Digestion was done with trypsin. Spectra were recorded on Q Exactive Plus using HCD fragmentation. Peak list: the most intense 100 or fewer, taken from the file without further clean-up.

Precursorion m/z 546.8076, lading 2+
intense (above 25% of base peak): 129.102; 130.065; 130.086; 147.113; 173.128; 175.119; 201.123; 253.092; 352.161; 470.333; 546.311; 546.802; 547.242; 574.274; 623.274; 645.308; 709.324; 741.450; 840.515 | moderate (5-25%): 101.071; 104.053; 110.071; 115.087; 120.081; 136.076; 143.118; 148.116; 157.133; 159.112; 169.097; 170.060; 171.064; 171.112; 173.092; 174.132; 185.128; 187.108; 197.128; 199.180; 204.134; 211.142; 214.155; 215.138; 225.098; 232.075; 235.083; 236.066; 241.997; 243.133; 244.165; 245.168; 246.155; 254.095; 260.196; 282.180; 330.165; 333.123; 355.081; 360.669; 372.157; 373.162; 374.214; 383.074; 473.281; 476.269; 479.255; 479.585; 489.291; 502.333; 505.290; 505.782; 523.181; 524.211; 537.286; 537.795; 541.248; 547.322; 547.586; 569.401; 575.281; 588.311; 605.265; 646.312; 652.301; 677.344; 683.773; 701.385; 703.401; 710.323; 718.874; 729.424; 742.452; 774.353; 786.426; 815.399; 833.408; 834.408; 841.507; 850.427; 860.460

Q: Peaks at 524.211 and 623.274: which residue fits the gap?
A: The step is 99.063; valine (V) has residue mass 99.068 and matches it.

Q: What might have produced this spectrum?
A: DHVGDVPLIK, confident, 99%

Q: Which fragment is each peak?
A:
253.092 b2
147.113 y1
129.102 y1-H2O
546.802 p 2+
741.450 y7
840.515 y8
130.086 y1-NH3
470.333 y4
352.161 b3
623.274 b6
260.196 y2
569.401 y5
225.098 a2
833.408 b8
360.669 b7 2+
110.071 immonium H
489.291 y9 2+
524.211 b5
742.452 y7 13C
235.083 b2-H2O
815.399 b8-H2O
254.095 b2 13C
605.265 b6-H2O
834.408 b8 13C
148.116 y1 13C

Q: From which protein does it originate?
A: Uncoupling protein (AXG93_154s1840, A0A176VIK5), residues 247 to 256; it is shared, with other genes numbering 1.

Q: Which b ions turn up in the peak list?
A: b2, b3, b5, b6, b7 and b8.

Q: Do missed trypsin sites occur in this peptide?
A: None.